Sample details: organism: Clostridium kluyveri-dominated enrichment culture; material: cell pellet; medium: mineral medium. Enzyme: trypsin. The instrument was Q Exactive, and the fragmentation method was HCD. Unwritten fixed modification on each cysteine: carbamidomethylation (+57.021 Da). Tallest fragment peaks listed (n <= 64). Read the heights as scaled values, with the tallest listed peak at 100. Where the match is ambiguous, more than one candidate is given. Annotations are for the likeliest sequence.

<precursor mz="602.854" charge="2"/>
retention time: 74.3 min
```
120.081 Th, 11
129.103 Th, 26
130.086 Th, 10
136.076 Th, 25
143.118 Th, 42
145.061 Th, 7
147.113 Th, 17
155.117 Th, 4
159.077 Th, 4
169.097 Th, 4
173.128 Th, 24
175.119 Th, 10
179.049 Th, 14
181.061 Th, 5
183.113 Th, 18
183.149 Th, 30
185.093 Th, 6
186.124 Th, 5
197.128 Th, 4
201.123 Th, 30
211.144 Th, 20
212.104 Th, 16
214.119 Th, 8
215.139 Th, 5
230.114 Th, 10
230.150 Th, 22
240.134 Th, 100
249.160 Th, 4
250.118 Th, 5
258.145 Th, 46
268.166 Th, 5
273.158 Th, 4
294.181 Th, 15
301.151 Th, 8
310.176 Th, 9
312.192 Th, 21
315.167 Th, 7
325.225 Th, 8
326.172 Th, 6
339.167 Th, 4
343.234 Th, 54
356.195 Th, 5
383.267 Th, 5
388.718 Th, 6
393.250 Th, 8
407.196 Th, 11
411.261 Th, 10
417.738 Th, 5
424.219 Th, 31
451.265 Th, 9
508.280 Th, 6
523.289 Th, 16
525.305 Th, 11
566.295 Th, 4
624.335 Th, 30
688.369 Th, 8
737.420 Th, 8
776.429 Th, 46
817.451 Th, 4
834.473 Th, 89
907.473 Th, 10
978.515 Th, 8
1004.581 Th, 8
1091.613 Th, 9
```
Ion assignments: 147.113 y1 +K | 310.176 y2 +Y | 424.219 y3 +N | 523.289 y4 +V | 624.335 y5 +T | 737.420 y6 +I | 834.473 y7 +P | 417.738 y7^2 | 1004.581 y9 +GI | 1091.613 y10 +S | 201.123 b2 +IS | 258.145 b3 +G | 129.103 y1-18 | 130.086 y1-17 | 407.196 y3-17 | 817.451 y7-17 | 183.113 b2-18 | 240.134 b3-18 | 173.128 a2 | 230.150 a3 | 145.061 SG internal | 183.149 IP-28 internal | 186.124 VN-28 internal | 197.128 IT-18 internal | 211.144 IP internal | 214.119 VN internal | 215.139 IT internal | 268.166 GIP internal | 294.181 PIT-18 internal | 312.192 PIT internal | 315.167 TVN internal | 411.261 PITV internal | 525.305 PITVN internal | 688.369 PITVNY internal | 136.076 imm(Y)
Call: ISGIPITVNYK, probability 90%
PTMs: none; Elemental formula: C56H93N13O16; Theoretical neutral mass: 1203.6863 Da; Intensity explained: 68%; Bonds covered: 10 of 10; Neutral mass: 1203.693 Da; Residues whose order the peaks leave open: none